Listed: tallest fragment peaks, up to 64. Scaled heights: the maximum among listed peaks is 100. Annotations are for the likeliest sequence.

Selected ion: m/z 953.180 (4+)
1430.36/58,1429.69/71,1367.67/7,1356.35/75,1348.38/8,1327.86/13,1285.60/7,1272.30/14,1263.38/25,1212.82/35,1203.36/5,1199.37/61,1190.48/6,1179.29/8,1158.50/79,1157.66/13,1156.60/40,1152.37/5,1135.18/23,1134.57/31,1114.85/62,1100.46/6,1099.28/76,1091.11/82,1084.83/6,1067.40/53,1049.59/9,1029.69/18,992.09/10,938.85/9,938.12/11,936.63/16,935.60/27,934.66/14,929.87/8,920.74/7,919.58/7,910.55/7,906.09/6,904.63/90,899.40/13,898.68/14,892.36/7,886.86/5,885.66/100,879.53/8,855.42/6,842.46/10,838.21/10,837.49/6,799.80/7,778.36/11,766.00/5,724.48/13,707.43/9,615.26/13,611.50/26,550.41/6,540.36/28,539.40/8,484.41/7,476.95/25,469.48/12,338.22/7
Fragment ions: y2 at 338.22, y3 at 469.48, y4 at 540.36, y5 at 611.50, y6 at 724.48, y7 at 855.42, y8++ at 476.95, y9++ at 550.41, y10 at 1156.60, y11 at 1285.60, b13 at 1367.67, b14++ at 766.00, b18++ at 992.09, b19++ at 1049.59, b20++ at 1099.28, b21++ at 1134.57, b22++ at 1199.37, b23++ at 1263.38, b23+++ at 842.46, b24++ at 1327.86, b24+++ at 885.66, b25++ at 1356.35, b25+++ at 904.63, b26++ at 1429.69, b28+++ at 1029.69, b29+++ at 1067.40, b30+++ at 1091.11, b31+++ at 1114.85, b32+++ at 1158.50, b33+++ at 1212.82, y7-H2O at 837.49, y8-H2O at 934.66, y8-NH3 at 935.60, y6-NH3 or y12++ at 707.43, y8-NH3 isotope at 936.63, y10 isotope at 1157.66
Top hit: AAAAGEHEEWSLDYPHFADVAEQEGFPMIAAMYR
How sure: 99%
Mods: none | Molecular formula: C171H241N43O53S2 | Bond coverage: 18 of 33 | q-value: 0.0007 | Protein: Rubrerythrin (rbr, A0A0P0FUT1) | Location: 90-123 | Measured neutral mass: 3808.691 Da | Order not shown by the fragments: A1-D13, P15-A18

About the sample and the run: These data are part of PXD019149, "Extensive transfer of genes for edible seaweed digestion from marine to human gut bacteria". Origin (species): Bacteroides thetaiotaomicron. Sample details: strain: 3731. The proteins underwent trypsin digestion. MS instrument: LTQ Orbitrap Classic | fragmentation: CID. Fragment tolerance: 0.5 m/z.